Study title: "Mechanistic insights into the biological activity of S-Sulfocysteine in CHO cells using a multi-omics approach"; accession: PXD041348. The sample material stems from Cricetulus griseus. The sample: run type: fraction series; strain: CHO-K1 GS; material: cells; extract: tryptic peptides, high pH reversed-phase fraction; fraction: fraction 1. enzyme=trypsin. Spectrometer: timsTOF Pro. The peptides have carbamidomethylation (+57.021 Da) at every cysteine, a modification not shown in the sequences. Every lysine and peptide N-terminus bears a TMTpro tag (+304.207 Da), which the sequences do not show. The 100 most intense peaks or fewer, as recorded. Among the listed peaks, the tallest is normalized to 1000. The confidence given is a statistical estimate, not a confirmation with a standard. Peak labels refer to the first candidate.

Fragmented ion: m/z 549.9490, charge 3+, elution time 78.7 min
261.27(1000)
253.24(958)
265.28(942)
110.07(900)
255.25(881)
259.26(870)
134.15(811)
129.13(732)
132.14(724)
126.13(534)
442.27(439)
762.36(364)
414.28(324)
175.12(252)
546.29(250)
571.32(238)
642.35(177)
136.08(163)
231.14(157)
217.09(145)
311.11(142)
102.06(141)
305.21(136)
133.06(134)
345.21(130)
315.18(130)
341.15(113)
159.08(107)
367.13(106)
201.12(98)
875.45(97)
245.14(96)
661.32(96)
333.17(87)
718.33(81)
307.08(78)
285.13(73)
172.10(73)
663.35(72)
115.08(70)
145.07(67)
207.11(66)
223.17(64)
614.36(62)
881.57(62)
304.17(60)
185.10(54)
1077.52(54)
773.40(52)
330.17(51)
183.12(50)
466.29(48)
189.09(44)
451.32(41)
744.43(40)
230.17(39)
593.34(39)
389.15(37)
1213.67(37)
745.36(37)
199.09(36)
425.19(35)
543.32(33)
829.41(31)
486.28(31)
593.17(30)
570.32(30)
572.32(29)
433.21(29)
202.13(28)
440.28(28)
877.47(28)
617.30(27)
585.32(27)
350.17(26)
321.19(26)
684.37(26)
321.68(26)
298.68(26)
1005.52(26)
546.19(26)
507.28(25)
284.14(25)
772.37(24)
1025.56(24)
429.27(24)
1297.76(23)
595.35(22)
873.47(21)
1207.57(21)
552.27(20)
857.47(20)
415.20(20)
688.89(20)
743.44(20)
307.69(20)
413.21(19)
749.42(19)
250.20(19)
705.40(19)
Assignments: 175.12: y1, 304.17: y2, 433.21: y3, 546.29: y4, 661.32: y5, 762.36: y6, 875.45: y7, 1077.52: y9, 442.27: b1, 571.32: b2, 642.35: b3, 321.68: b3^2+, 773.40: b4, 414.28: a1, 543.32: a2, 614.36: a3, 330.17: int. ITD, 102.06: imm(E), 110.07: imm(H), 126.13: reporter, 129.13: reporter, 132.14: reporter, 134.15: reporter, 572.32: b2 iso1
Sequence: HEAMITDLEER (almost certain)
Mods: only the fixed ones | Elemental formula: C63[13C]7H115N17[15N]2O24S | Monoisotopic mass: 1646.8259 Da | Measured neutral mass: 1646.825 Da | Order not shown by the fragments: none